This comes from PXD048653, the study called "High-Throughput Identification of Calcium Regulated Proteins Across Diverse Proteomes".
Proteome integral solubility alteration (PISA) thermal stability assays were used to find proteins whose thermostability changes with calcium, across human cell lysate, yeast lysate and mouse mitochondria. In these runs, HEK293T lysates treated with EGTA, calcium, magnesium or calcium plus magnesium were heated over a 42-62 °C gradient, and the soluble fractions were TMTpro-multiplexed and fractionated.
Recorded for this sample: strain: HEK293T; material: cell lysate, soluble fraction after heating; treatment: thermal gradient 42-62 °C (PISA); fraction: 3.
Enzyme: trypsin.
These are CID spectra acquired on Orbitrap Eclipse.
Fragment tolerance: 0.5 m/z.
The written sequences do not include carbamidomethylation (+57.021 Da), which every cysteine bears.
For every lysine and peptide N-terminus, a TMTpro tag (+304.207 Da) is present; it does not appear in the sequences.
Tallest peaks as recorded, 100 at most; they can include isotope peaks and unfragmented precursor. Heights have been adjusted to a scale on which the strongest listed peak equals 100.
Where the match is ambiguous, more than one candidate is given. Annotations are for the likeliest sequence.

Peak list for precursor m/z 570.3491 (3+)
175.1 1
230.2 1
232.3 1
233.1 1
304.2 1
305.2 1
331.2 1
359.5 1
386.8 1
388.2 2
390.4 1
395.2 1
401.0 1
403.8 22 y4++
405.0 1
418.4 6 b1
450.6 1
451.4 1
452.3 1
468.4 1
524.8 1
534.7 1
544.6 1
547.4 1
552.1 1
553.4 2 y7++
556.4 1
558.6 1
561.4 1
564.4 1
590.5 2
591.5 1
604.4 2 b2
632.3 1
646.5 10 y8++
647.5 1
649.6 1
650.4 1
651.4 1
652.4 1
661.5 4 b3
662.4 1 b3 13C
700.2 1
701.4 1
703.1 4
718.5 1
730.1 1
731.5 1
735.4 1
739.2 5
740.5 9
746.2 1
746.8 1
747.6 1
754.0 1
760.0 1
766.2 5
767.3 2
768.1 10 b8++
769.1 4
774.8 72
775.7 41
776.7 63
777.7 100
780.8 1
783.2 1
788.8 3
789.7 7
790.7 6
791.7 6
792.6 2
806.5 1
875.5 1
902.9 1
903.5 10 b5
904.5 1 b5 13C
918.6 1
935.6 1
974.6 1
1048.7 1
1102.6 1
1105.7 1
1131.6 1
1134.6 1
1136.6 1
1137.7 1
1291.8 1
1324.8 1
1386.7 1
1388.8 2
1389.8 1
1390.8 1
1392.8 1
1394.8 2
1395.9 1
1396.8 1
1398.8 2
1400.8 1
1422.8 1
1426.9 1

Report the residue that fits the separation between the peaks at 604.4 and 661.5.
The spacing of 57.1 matches glycine (G), whose residue mass is 57.0.

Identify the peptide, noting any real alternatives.
LWGLEAQKR
P(correct): 0.99
Competing matches: -

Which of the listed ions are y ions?
y4, y7 and y8.

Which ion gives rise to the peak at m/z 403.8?
That peak, m/z 403.8, is y4++: the last 4 residues (AQKR), charge 2+.

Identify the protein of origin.
SUMO-activating enzyme subunit 1 (SAE1, Q9UBE0), residues 25 to 33.

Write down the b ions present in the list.
b1, b2, b3, b5 and b8.